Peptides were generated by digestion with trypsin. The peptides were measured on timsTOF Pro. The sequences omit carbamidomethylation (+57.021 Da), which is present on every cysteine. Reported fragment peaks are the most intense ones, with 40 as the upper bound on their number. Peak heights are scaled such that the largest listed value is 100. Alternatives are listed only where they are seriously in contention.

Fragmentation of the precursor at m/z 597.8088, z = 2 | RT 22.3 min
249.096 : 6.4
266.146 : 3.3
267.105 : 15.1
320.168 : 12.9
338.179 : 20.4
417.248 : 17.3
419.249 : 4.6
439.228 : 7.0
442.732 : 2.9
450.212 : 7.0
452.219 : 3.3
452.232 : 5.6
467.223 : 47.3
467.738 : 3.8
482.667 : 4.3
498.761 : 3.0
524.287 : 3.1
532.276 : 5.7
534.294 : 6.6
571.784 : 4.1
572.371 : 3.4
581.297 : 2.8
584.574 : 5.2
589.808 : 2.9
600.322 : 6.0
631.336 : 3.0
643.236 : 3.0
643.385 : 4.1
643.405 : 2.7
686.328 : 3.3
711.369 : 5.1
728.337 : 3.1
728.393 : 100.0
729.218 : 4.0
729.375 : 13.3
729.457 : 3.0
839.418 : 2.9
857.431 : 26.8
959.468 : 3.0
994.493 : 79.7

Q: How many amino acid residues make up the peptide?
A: It contains 10 residues.

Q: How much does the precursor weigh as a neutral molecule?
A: First m/z − 1.00728, then × 2: 1193.603 Da.

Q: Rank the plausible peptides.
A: SLHEPVDRLE (prob. 0.99)

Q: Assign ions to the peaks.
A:
320.168 b3-H2O
338.179 b3
417.248 y3
439.228 a4
467.223 b4
467.738 b8^2+
524.287 b9^2+
532.276 y4
631.336 y5
711.369 y6-NH3
728.393 y6
839.418 y7-H2O
857.431 y7
994.493 y8